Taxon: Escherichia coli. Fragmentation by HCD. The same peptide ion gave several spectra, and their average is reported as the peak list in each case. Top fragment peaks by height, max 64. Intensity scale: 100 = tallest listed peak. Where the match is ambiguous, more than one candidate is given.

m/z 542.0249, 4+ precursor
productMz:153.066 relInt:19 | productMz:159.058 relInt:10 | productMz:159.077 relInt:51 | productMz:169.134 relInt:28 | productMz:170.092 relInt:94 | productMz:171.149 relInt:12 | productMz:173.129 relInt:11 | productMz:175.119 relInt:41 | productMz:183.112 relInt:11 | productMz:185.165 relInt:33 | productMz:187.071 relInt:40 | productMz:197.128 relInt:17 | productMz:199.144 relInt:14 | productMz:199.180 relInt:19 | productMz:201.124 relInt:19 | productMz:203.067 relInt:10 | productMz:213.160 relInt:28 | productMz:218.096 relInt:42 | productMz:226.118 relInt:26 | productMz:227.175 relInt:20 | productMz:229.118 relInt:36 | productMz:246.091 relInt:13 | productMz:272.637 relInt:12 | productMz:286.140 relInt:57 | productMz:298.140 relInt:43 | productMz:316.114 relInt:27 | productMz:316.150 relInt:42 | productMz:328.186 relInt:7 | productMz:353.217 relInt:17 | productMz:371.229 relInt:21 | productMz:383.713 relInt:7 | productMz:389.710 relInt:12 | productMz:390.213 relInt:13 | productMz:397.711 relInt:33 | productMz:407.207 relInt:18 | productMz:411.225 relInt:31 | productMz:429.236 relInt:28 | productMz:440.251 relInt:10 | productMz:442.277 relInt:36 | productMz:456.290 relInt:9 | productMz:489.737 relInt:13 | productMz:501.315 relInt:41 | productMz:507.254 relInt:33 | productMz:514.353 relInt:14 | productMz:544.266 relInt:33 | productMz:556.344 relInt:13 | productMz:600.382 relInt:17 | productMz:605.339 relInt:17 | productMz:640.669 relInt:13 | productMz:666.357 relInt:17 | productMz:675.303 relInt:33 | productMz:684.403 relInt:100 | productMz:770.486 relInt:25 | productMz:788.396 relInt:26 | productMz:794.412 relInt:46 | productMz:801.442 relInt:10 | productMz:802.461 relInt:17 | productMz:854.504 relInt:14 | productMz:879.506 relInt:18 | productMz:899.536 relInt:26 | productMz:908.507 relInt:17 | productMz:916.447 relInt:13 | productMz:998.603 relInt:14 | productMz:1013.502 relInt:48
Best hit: NMPSIRPDQLPQLMHTMR
Estimated probability: 90%
Could also be: nothing close
Mods: none
Formula: C91H153N29O26S3
Theoretical neutral mass: 2164.0704 Da
Matched intensity: 22%
Source protein: Prophage integrase IntA (intA, P32053)
Residues: 210-227
Annotation:
mz,ion
175.119,y1
407.207,y3
544.266,y4
272.637,y4++
675.303,y5
788.396,y6
916.447,y7
1013.502,y8
507.254,y8++
640.669,y16+++
246.091,b2
389.710,b7-H2O++
218.096,a2
666.357,int PSIRPD